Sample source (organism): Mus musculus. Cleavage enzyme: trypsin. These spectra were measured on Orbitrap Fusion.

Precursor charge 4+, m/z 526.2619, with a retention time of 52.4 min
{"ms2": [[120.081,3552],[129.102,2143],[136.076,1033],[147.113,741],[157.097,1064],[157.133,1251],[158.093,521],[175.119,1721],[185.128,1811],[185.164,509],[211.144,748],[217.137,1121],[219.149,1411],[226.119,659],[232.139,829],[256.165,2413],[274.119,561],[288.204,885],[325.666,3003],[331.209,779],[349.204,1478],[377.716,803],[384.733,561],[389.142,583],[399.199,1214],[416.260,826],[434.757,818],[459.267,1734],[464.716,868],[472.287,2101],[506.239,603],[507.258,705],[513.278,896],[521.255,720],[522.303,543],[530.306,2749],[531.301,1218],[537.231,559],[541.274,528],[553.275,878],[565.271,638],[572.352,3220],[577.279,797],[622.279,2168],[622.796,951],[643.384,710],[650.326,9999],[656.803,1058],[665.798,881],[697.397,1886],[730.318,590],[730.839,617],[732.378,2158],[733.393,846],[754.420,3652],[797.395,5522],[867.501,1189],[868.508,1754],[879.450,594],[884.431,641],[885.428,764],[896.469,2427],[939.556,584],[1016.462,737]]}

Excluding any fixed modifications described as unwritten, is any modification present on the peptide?
Negative.

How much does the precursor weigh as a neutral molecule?
2101.018 Da, i.e. (m/z − 1.00728) × 4.

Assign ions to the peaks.
ion	m/z
b6	650.326
y6-H2O	754.420
b6^2+	325.666
y4	530.306
b11^2+	622.279
y1	175.119
b12-H2O^2+	656.803
immonium Y	136.076
y4-NH3	513.278
y2	288.204
b12^2+	665.798
b8^2+	464.716
y3	416.260
y6-H2O^2+	377.716
b9^2+	521.255
y5	643.384
b13^2+	730.318
y1-NH3	158.093

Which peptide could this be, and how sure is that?
GLGEHRDYLSDSELNQLR
Match confidence: firm
Likely also present: GDFC(+57.02)IQVGR, 2+, precursor 526.25. Ions: y2 232.139, y3 331.209, y4 459.267, y6 732.378, y7 879.450